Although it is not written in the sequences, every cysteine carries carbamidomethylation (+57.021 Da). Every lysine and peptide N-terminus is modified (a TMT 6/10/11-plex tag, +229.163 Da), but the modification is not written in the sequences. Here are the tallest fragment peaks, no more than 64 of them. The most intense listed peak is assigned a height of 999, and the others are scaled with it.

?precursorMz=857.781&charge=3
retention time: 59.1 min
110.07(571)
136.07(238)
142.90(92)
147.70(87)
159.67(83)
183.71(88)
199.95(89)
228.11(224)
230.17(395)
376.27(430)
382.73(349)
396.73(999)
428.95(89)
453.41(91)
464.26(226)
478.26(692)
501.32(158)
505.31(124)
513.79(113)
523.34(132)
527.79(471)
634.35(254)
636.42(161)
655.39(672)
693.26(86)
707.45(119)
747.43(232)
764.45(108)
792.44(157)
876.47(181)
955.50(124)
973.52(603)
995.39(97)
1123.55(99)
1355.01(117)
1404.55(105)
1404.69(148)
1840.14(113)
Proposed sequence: AVTPGHYVLSESQPELEEK
Est. probability: 99%
Mods: only the fixed ones; Molecular formula: C109[13C]8H185N25[15N]2O37; Cleavages seen: 12 of 18; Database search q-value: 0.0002; Protein: PR domain zinc finger protein 10 (Prdm10, Q3UTQ7); Order taken from the database: A1-T3, P4-G5, S10-Q13
Ions assigned: immonium H = 110.07, immonium Y = 136.07, tag ion = 230.17, y1 = 376.27, b6++ = 396.73, b7++ = 478.26, b3 = 501.32, y2 = 505.31, b8++ = 527.79, y3 = 634.35, b5 = 655.39, y4 = 747.43, a6 = 764.45, b6 = 792.44, y5 = 876.47, b7 = 955.50, y6 = 973.52, y10 = 1404.69

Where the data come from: The sample analysed here came from Mus musculus. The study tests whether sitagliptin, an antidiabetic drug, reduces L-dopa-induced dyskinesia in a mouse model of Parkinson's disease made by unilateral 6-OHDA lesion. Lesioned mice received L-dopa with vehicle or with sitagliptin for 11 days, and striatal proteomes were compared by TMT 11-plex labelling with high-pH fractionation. Recorded for this sample: run type: fraction series; material: striatum; mixed conditions: vehicle + L-dopa and sitagliptin + L-dopa; fraction: fraction 11. Digestion of the proteins employed trypsin. Mass spectrometer: Orbitrap Exploris 240. Fragmentation method: HCD.